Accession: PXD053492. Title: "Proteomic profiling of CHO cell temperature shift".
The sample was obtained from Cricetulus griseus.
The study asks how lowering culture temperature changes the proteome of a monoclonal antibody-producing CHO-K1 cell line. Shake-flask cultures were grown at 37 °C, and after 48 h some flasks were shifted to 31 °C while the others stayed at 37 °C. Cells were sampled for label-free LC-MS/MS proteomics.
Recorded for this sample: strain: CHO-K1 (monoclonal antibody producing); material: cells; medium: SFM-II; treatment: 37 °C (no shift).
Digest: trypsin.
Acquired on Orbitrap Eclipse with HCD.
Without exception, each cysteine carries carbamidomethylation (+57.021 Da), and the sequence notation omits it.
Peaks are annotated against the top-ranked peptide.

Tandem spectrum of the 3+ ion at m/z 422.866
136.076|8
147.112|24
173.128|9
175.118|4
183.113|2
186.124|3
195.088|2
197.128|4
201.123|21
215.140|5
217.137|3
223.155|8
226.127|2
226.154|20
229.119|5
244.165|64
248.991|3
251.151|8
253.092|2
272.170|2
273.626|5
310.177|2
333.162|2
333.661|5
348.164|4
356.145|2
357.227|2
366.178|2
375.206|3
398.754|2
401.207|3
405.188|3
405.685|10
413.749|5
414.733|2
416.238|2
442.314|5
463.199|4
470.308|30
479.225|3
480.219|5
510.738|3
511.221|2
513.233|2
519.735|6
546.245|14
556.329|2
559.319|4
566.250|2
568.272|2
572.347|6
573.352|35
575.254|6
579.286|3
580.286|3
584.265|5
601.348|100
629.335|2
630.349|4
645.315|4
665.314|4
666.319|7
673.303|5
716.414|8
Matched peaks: y1 = 147.112 | y3 = 479.225 | y5 = 673.303 | y6^2+ = 405.685 | y7^2+ = 463.199 | y8^2+ = 519.735 | y9^2+ = 584.265 | b2 = 229.119 | y8-H2O^2+ = 510.738 | y8-NH3^2+ = 511.221 | y9-H2O^2+ = 575.254 | a2 = 201.123
Leading candidate: VELDHGHNW[Dioxidation]K (prob. 85%)
Modified residues: dioxidation on W9
Theoretical neutral mass: 1265.5789 Da
Share of listed intensity explained: 18%
Bond coverage: 7 of 9
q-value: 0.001
Source protein: Intercellular adhesion molecule 1 (ICAM1, Q9ERF7)
Position in protein: 67-76
Taxon: Cricetulus griseus
Order not shown by the fragments: G6-H7, N8-W9